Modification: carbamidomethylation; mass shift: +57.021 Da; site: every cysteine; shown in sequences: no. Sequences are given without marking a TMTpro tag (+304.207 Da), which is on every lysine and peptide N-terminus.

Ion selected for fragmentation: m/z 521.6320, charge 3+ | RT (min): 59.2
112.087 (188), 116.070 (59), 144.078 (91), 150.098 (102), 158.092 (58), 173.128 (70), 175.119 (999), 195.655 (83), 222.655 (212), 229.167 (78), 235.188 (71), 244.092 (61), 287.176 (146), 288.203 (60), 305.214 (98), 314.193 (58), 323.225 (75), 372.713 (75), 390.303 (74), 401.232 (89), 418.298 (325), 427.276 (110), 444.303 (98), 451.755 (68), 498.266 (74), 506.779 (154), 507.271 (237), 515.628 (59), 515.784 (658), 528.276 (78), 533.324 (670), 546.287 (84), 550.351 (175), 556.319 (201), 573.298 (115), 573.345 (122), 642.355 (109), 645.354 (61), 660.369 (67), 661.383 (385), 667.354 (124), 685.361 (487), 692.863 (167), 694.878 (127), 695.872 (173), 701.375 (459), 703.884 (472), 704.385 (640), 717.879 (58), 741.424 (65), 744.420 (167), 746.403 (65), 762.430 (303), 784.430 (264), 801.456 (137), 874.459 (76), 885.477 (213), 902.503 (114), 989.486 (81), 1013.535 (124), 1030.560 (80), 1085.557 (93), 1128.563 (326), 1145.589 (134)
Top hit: IDQTVEELRR [confident]
Modifications: only the fixed ones
Elemental formula: C60[13C]7H116N18[15N]2O22
Monoisotopic mass: 1561.8749 Da
Share of listed intensity explained: 66%
Protein match: Apolipoprotein A-IV (APOA4, P06727)
Species: Homo sapiens
Measured neutral mass: 1561.874 Da
Residues the ladder does not order: V5-E6, L8-R9
Fragment matches:
112.09: R-NH3 immonium
158.09: y1-NH3
175.12: y1
222.66: y3 2+
244.09: internal-DQ
287.18: y4 2+
305.21: tag ion
314.19: y2-NH3
390.30: a1
401.23: y6 2+
418.30: b1
427.28: y3-NH3
444.30: y3
451.76: y7 2+
506.78: y8-H2O 2+
507.27: y8-NH3 2+
515.63: prec-H2O 3+
515.78: y8 2+
528.28: internal-EELR
533.32: b2
556.32: y4-NH3
573.30: y9 2+
573.35: y4
661.38: b3
685.36: y5-NH3
744.42: b4-H2O
762.43: b4
784.43: y6-NH3
801.46: y6
885.48: y7-NH3
902.50: y7
1013.54: y8-NH3
1030.56: y8
1128.56: y9-NH3
1145.59: y9

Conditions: Species: Homo sapiens. Enzyme used for proteolysis: trypsin. Instrument: Orbitrap Exploris 480 (fragmentation by HCD).